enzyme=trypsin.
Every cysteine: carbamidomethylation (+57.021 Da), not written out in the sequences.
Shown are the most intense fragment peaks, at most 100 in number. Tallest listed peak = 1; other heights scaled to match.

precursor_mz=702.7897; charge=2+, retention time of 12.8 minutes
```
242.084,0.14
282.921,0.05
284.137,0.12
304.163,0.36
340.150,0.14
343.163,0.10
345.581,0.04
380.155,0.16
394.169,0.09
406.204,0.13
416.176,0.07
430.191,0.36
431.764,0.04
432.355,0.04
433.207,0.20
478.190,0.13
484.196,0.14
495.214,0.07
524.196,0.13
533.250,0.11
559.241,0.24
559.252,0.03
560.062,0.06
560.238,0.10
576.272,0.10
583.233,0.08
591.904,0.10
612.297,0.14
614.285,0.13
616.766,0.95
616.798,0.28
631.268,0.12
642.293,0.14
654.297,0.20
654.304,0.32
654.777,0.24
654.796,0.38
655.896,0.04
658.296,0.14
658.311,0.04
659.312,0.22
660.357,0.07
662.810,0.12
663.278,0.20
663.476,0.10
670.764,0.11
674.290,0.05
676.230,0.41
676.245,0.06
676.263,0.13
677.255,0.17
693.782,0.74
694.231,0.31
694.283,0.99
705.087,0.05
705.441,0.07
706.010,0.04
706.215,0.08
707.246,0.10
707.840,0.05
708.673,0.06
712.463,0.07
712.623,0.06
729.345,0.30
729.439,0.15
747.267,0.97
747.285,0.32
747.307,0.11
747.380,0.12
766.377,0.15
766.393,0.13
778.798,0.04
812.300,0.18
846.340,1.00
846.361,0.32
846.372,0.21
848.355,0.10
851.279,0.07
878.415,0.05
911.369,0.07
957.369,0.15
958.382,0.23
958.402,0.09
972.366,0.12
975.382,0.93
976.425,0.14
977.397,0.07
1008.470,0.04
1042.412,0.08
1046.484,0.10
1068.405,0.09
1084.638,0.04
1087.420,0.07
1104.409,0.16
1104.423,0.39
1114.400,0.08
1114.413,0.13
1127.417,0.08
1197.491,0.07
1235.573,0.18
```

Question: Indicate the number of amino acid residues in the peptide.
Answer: 11 residues long.

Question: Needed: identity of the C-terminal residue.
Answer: R, that is, arginine.

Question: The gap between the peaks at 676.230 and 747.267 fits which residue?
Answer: A difference of 71.037 is observed; it matches alanine (A), residue mass 71.037.

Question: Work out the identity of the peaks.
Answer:
mz,ion
304.163,y2 +ER
433.207,y3 +E
676.230,y4 +Y(ph)
747.267,y5 +A
846.340,y6 +V
975.382,y7 +E
1104.423,y8 +E
616.766,y9^2+ +K
674.290,y10^2+ +D
430.191,b4
559.241,b5 +E
658.311,b6 +V
729.345,b7 +A
972.366,b8 +Y(ph)
416.176,y3-NH3
957.369,y7-H2O
693.782,precursor-H2O^2+
694.283,precursor-NH3^2+

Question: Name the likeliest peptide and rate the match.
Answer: GDKEEVAY(ph)EER 99%

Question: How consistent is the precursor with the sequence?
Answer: The expected m/z is 702.7876, making the error +3.0 ppm.

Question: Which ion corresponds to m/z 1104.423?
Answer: You are looking at y8 at m/z 1104.423, which corresponds to the last 8 residues (EEVAYEER), charge 1+.